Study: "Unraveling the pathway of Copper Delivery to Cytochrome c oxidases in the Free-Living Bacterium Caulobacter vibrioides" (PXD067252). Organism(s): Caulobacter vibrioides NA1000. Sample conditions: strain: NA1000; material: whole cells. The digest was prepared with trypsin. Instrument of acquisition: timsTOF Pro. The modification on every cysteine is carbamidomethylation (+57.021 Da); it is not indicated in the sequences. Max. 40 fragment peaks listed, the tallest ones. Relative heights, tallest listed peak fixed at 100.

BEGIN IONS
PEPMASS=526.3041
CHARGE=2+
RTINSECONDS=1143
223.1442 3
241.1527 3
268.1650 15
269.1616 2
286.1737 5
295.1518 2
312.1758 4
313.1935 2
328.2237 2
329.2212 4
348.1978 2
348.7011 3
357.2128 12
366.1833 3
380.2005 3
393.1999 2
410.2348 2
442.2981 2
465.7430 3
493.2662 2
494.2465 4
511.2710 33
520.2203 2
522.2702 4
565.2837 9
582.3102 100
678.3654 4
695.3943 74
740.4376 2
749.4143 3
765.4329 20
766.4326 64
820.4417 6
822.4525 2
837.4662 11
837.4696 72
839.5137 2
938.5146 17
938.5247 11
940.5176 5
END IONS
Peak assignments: 312.1758 (y(2) +HR), 511.2710 (y(4) +QA), 582.3102 (y(5) +A), 695.3943 (y(6) +I), 348.1978 (y(6)^2), 766.4326 (y(7) +A), 837.4696 (y(8) +A), 938.5146 (y(9) +T), 286.1737 (b(3) +LTA), 357.2128 (b(4) +A), 740.4376 (b(8)), 295.1518 (y(2)-NH3), 366.1833 (y(3)-NH3), 493.2662 (y(4)-H2O), 494.2465 (y(4)-NH3), 565.2837 (y(5)-NH3), 678.3654 (y(6)-NH3), 749.4143 (y(7)-NH3), 820.4417 (y(8)-NH3), 268.1650 (b(3)-H2O)
Ranked matches: {"LTAAIAQAHR": "confident"}
Modified residues: none
Monoisotopic mass: 1050.5934 Da
Precursor error: +0.2 ppm
Bonds covered: 7 of 9
From protein: Histidine protein kinase DivJ (divJ, Q03228)
Residues: 259-268
Taxon: Caulobacter vibrioides
Precursor neutral mass: 1050.594 Da
Stretches of unproven order: Q7-A8, H9-R10